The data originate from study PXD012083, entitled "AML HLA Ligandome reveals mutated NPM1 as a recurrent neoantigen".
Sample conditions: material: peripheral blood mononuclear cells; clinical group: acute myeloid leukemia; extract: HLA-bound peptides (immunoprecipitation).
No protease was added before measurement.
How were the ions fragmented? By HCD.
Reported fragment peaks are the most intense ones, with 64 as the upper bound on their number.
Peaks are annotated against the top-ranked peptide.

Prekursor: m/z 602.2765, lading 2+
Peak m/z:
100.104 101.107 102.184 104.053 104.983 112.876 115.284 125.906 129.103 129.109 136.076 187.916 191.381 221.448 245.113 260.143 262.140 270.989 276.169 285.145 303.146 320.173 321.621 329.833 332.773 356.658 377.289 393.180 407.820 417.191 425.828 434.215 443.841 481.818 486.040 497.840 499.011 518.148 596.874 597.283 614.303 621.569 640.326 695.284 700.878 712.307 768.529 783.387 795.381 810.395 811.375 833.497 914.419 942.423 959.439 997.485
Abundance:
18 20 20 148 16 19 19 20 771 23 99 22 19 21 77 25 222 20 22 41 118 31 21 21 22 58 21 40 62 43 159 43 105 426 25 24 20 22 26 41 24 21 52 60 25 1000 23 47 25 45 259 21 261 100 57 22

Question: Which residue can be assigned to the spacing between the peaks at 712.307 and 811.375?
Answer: A difference of 99.068 is observed; it matches valine (V), residue mass 99.068.

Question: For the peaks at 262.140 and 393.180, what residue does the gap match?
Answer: The gap equals 131.040 and corresponds to methionine (M), which has a residue mass of 131.040.

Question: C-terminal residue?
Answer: Aspartate (D)

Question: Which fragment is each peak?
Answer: 101.107 = imm. K, 104.053 = imm. M, 136.076 = imm. Y, 245.113 = y2-NH3, 260.143 = internal MK, 262.140 = y2, 303.146 = b2-NH3, 320.173 = b2, 356.658 = b5²⁺, 393.180 = y3, 417.191 = b3-NH3, 434.215 = b3, 597.283 = b4, 695.284 = b5-NH3, 712.307 = b5, 811.375 = b6, 914.419 = a7, 942.423 = b7

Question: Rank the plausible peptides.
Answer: YRNYDVMKD (almost certain, 99%)

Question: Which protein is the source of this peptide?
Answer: Cytochrome c oxidase subunit 6C (COX6C, P09669), residues 53 to 61.

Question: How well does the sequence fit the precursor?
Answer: The deviation from the calculated m/z of 602.2768 is -0.5 ppm.

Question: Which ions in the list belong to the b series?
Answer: b2, b3, b4, b5, b6 and b7.

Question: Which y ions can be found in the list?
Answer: y2 and y3.